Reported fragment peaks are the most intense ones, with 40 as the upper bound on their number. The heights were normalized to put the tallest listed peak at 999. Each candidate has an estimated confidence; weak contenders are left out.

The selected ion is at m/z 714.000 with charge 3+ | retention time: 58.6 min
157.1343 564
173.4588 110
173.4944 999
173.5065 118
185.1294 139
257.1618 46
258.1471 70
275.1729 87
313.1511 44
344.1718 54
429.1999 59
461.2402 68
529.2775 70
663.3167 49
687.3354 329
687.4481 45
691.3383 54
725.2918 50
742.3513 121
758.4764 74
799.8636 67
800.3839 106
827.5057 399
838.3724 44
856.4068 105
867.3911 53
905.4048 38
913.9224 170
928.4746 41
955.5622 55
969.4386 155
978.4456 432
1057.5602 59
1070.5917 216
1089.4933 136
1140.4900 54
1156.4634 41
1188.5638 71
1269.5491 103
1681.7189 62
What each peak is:
- y2 +QK, 275.1729
- y4 +AD, 461.2402
- y6 +PE, 687.3354
- y6^2, 344.1718
- y8 +QL, 928.4746
- y9 +C[+58.0055], 1089.4933
- y10 +V, 1188.5638
- y11^2 +H, 663.3167
- y13^2 +GT, 742.3513
- y14^2 +D, 799.8636
- y15^2 +L, 856.4068
- y16^2 +D, 913.9224
- y17^2 +E, 978.4456
- b2 +AI, 185.1294
- b4 +ED, 429.1999
- y2-H2O, 257.1618
- y2-NH3, 258.1471
- y16-NH3^2, 905.4048
- y17-H2O^2, 969.4386
- b16-NH3^2, 867.3911
- a2, 157.1343
Rank 1: AIEDLDGTHVC[+58.0055]QLPEADQK 0.99
Bond coverage: 12 of 18
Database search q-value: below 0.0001
Measured neutral mass: 2138.978 Da

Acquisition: Species of origin: Sus scrofa. Recorded for this sample: material: vocal fold; treatment: decellularized. The proteins had been digested by trypsin. These spectra were measured on Orbitrap Fusion.